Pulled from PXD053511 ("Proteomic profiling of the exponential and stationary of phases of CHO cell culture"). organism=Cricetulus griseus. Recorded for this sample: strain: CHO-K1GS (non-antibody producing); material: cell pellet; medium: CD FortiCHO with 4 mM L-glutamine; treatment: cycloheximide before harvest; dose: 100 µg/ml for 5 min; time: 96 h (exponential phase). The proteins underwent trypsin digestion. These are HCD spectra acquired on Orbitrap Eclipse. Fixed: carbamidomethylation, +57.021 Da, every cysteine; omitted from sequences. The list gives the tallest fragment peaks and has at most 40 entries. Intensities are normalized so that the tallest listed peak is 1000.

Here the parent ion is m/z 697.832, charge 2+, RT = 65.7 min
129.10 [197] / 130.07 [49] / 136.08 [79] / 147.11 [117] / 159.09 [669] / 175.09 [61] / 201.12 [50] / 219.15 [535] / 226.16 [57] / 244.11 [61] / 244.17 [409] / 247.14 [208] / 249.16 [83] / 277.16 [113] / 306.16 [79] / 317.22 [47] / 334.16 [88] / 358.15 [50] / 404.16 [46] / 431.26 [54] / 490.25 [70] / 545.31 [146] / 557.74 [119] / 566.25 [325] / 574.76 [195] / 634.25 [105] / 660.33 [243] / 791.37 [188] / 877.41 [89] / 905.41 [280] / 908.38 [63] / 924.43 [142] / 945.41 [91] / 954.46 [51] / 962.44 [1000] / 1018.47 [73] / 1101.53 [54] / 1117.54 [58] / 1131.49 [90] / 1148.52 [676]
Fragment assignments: y(1) +K (147.11) | y(3) +GL (317.22) | y(4) +N (431.26) | y(5) +N (545.31) | y(6) +D (660.33) | y(7) +M (791.37) | y(8) +N (905.41) | y(9) +G (962.44) | y(10) +W (1148.52) | y(10)(2+) (574.76) | b(2) +VF (247.14) | b(4) +WG (490.25) | y(1)-H2O (129.10) | y(9)-NH3 (945.41) | y(10)-NH3 (1131.49) | y(10)-NH3(2+) (566.25) | a(2) (219.15) | int WG (244.11) | int FW-CO (306.16) | int FW (334.16) | int WGN (358.15) | immonium W (159.09)
Best candidate: VFWGNMDNNGLK, secure, 99%
PTMs: none; Intensity explained: 76%; Bonds covered: 9 of 11; Stretches of unproven order: V1-F2, G10-L11